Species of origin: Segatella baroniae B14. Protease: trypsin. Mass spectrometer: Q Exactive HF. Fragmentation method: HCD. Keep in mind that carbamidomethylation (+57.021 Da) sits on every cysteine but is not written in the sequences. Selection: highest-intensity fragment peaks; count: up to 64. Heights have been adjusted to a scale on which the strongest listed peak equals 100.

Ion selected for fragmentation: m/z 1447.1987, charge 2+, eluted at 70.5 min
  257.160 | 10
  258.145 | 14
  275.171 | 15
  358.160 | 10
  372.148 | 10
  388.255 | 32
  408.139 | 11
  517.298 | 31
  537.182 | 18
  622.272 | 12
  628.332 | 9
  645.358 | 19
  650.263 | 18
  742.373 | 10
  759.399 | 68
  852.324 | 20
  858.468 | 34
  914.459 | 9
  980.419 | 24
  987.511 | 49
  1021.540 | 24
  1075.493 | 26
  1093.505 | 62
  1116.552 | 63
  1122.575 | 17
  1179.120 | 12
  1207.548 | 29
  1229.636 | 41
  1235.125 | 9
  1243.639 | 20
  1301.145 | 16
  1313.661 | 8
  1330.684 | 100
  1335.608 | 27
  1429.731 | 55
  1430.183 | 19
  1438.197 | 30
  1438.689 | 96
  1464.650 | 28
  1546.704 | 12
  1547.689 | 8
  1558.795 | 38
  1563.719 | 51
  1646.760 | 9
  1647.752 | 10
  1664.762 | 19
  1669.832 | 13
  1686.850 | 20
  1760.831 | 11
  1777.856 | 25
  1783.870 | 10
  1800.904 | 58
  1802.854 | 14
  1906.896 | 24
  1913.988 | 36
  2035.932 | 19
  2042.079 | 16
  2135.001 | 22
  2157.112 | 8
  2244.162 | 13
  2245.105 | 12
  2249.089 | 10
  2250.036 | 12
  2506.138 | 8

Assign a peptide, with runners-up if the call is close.
YEDELSDKLNQEVTLEEVNQELQK (prob. 0.99)

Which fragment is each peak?
257.160 (y2-H2O+); 258.145 (y2-NH3+); 275.171 (y2+); 358.160 (int(DEL)); 388.255 (y3+); 408.139 (b3+); 517.298 (y4+); 537.182 (b4+); 622.272 (a5+); 628.332 (y5-NH3+); 645.358 (y5+); 650.263 (b5+); 742.373 (y6-NH3+); 759.399 (y6+); 852.324 (b7+); 858.468 (y7+); 980.419 (b8+); 987.511 (y8+); 1021.540 (y17++); 1075.493 (b9-H2O+); 1093.505 (b9+); 1116.552 (y9+); 1122.575 (y19++); 1179.120 (y20++); 1207.548 (b10+); 1229.636 (y10+); 1235.125 (y21-NH3++); 1243.639 (y21++); 1301.145 (y22++); 1313.661 (y11-NH3+); 1330.684 (y11+); 1335.608 (b11+); 1438.197 (precursor-H2O++); 1438.689 (precursor-NH3++); 1464.650 (b12+); 1546.704 (b13-NH3+); 1558.795 (y13+); 1563.719 (b13+); 1646.760 (b14-H2O+); 1647.752 (b14-NH3+); 1664.762 (b14+); 1669.832 (y14-NH3+); 1686.850 (y14+); 1760.831 (b15-NH3+); 1777.856 (b15+); 1783.870 (y15-NH3+); 1800.904 (y15+); 1906.896 (b16+); 1913.988 (y16+); 2035.932 (b17+); 2042.079 (y17+); 2135.001 (b18+); 2157.112 (y18+); 2506.138 (b21+)

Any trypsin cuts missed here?
1, C-terminal to K8.